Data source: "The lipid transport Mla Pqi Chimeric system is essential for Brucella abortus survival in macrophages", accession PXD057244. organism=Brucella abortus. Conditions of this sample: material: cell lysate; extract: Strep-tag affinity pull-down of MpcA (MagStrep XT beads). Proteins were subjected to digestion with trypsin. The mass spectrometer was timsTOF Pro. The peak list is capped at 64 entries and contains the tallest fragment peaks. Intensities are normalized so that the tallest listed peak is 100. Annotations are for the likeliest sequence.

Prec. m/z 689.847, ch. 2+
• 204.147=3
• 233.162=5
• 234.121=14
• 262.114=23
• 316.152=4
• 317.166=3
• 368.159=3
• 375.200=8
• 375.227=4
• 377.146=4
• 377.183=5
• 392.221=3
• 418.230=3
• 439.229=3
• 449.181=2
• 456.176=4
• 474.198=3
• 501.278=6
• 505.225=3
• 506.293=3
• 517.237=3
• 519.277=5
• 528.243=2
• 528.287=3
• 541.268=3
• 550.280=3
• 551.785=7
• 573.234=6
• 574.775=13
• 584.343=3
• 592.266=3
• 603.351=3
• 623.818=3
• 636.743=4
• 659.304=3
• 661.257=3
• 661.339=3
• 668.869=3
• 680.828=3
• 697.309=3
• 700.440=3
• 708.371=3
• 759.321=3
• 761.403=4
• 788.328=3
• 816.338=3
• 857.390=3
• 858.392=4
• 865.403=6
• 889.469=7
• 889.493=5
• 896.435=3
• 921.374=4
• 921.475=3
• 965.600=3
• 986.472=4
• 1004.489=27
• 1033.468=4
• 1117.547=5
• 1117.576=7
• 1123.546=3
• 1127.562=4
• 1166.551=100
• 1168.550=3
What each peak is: y4 at 392.221, y9 at 889.469, y10 +D at 1004.489, y11 +L at 1117.576, b2 +NF at 262.114, b3 +L at 375.200, y6-H2O at 584.343, y10-H2O at 986.472, y11-H2O^2 at 550.280, y12-H2O^2 at 623.818, b7-H2O at 759.321, a2 at 234.121, parent-H2O^2 at 680.828
Candidate peptides:
#1 NFLDESAPLSTGK	90%
Modifications: none
Molecular formula: C60H95N15O22
Cleavages seen: 4 of 12
Measured neutral mass: 1377.679 Da
Stretches of unproven order: N1-F2, E5-L9, S10-K13
Looks chimeric with: VIPGFM(ox)AQTGDVK (2+, m/z 689.86): y4 at 418.230, y5 at 519.277, b6 at 661.339, y8 at 865.403, y11 at 1166.551